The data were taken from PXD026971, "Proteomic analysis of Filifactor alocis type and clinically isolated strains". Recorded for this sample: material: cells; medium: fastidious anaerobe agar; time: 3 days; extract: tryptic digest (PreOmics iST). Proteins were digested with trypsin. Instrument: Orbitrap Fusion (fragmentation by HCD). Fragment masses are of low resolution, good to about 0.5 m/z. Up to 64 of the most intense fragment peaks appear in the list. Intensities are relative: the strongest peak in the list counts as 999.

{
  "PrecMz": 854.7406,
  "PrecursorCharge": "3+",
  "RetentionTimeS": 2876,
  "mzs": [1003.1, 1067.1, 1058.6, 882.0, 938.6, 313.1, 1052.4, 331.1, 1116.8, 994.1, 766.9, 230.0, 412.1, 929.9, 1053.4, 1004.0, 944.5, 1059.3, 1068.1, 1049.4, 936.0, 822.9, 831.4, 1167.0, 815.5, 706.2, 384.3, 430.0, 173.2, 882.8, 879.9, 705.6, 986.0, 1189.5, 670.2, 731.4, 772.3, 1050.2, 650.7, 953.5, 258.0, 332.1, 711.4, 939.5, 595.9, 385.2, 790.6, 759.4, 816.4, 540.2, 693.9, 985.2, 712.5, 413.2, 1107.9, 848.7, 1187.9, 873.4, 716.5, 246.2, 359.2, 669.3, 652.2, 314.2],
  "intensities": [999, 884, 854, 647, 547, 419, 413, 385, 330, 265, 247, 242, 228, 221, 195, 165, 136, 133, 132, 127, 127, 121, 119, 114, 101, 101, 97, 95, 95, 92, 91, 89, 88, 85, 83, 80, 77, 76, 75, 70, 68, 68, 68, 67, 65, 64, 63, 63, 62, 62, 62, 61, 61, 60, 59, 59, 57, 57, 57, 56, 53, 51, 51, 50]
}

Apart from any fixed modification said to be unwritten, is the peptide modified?
Negative.

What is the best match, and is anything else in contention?
DNTVQEITETNQHPSHQEDIVK - 99%

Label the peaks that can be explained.
y2 (246.2), y3 (359.2), y6 (731.4), y9 (1052.4), y10 (1189.5), y12^2 (716.5), y13^2 (766.9), y14^2 (831.4), y15^2 (882.0), y16^2 (938.6), y17^2 (1003.1), y18^2 (1067.1), y19^2 (1116.8), y20^2 (1167.0), b2 (230.0), b3 (331.1), b4 (430.0), y17-H2O^2 (994.1), b3-H2O (313.1), b4-H2O (412.1), b5-H2O (540.2), b6-NH3 (670.2), y9 M+1 (1053.4)